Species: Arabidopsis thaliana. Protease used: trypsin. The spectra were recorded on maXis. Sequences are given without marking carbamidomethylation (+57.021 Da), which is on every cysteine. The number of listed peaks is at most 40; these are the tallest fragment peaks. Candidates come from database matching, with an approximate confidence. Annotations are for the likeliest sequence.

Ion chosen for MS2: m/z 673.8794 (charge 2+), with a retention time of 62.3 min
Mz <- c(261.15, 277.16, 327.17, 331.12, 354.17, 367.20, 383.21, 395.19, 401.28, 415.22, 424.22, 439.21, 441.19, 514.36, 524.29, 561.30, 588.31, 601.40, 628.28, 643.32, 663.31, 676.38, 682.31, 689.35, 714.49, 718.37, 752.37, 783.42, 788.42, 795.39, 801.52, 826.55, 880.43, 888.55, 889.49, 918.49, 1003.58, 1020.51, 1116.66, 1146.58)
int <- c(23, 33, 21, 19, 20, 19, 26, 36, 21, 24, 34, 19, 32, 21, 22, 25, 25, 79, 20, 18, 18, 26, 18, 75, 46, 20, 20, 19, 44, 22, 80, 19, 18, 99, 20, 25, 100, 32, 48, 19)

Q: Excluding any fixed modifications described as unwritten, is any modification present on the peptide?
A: No, nothing to report.

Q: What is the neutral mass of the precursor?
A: 1345.744 Da; that is (m/z − 1.00728) times 2.

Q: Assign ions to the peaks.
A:
y3 +LLR	401.28
y4 +L	514.36
y5 +S	601.40
y6 +L	714.49
y7 +S	801.52
y8 +S	888.55
y9 +D	1003.58
y10 +L	1116.66
b4-18	441.19

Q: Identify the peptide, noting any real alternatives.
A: ETLDSSLSLLLR 99%
Likely co-fragmented peptide: ASVANVAPWVMTVGAGTLDR (3+, m/z 672.35): y5 561.30, y7 689.35, y8 788.42, y10 1020.51